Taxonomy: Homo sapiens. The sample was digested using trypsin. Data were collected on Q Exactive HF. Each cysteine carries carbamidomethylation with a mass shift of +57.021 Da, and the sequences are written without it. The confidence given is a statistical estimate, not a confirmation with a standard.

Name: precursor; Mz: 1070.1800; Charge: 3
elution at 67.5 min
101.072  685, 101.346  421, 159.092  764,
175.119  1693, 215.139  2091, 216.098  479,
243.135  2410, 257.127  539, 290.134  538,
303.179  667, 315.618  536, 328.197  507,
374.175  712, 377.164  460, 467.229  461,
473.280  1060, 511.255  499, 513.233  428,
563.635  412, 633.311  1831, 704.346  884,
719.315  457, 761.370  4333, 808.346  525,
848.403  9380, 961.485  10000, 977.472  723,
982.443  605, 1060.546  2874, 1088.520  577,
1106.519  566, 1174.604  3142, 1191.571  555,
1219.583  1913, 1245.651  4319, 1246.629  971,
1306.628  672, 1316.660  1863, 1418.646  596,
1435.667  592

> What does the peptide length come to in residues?
Its length is 28 residues.

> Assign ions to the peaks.
961.485: y9
848.403: y8
761.370: y7
1245.651: y12
1174.604: y11
1060.546: y10
243.135: b2
215.139: a2
1219.583: b9
1316.660: y13
633.311: y5
175.119: y1
473.280: y4
704.346: y6
159.092: imm. W
977.472: b7
374.175: b3
101.072: imm. Q
1306.628: b10
303.179: y2
982.443: b16²⁺
1418.646: b11-NH3
1435.667: b11
1088.520: b8-H2O
1106.519: b8
216.098: internal-SQ

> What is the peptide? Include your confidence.
1. ELMWNFRELSENSQQAANVLSGACGLQR (very strong)

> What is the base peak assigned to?
Ion: y9. m/z: 961.485. Corresponds to the last 9 residues (LSGACGLQR), charge 1+.